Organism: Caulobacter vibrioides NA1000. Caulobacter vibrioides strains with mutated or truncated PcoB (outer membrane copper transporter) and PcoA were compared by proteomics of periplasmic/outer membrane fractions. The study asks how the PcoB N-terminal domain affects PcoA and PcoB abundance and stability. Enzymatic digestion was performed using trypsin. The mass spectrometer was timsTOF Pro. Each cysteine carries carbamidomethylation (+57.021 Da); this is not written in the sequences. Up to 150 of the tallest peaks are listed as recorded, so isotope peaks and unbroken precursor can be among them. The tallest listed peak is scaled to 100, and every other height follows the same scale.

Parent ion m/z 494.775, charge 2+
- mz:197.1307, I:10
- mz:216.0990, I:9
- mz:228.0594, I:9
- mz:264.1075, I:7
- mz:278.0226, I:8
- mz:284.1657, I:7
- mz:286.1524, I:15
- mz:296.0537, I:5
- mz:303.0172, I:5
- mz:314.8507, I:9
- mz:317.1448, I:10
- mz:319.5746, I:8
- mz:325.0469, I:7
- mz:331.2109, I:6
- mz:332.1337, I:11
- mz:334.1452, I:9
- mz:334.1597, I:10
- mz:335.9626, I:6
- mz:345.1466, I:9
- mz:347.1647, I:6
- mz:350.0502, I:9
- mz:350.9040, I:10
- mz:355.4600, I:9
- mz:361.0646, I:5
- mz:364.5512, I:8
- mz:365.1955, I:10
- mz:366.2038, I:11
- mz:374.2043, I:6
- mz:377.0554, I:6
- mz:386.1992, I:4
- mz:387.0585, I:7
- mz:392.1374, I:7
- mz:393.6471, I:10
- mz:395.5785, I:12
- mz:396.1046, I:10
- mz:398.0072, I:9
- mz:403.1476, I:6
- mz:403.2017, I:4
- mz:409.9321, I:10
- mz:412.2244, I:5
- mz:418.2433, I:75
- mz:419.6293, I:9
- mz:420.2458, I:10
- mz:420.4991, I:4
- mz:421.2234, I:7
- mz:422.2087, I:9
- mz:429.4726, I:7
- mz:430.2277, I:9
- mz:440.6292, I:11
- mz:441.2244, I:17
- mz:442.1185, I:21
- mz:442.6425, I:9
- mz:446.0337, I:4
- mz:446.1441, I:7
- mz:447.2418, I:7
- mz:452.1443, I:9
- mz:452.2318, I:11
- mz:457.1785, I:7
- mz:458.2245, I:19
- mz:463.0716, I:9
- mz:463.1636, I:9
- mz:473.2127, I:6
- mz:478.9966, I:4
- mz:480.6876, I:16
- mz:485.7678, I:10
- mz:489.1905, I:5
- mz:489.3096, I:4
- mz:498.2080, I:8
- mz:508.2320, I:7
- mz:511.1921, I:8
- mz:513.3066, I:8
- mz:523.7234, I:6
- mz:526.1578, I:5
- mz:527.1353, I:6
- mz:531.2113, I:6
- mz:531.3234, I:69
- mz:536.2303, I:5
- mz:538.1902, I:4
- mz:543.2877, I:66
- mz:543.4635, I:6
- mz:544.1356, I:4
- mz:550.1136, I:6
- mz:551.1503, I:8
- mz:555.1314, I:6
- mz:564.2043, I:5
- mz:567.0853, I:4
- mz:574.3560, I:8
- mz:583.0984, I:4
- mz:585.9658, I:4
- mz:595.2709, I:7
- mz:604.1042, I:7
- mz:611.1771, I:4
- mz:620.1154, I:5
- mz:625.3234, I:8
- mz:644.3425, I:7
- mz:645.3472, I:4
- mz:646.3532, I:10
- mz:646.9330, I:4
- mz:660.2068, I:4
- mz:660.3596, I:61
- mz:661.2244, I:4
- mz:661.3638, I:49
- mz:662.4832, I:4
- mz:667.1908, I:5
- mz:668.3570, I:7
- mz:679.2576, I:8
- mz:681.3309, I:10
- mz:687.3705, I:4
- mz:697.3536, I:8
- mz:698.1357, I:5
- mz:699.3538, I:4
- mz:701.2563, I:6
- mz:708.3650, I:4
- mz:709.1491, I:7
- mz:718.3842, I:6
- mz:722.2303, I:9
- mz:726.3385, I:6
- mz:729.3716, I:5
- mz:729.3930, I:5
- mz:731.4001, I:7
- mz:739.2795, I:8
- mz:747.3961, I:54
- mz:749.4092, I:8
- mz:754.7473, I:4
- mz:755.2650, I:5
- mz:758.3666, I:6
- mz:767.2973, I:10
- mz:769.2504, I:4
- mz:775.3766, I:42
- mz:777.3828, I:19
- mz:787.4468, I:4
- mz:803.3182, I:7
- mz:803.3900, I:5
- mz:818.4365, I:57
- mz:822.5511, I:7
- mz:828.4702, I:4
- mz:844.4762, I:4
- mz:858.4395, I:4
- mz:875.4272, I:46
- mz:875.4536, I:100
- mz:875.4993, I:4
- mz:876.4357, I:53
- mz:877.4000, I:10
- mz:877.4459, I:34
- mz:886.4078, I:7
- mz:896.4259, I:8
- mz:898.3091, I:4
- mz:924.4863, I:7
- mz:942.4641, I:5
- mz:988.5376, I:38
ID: LGASEISGVR (confidence 0.99)
Elemental formula: C41H73N13O15; Calculated monoisotopic mass: 987.5349 Da; Share of listed intensity explained: 34%; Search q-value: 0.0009; Protein: Imidazolonepropionase related amidohydrolase (CCNA_02051, A0A0H3C8U8); Position in protein: 84-93; Protein's organism: Caulobacter vibrioides; Termini: one end was not made by the enzyme; Order not shown by the fragments: G8-R10
Labelled peaks:
  875.4536 y9+
  418.2433 y4+
  531.3234 y5+
  660.3596 y6+
  818.4365 y8+
  747.3961 y7+
  661.3638 y6+ 13C
  988.5376 parent+
  458.2245 b5+
  365.1955 y7-H2O++
  485.7678 parent-H2O++
  216.0990 internal GAS
  430.2277 a5+
  513.3066 y5-H2O+
  697.3536 b8-H2O+
  374.2043 y7++
  331.2109 y3+
  729.3930 y7-H2O+
  858.4395 y9-NH3+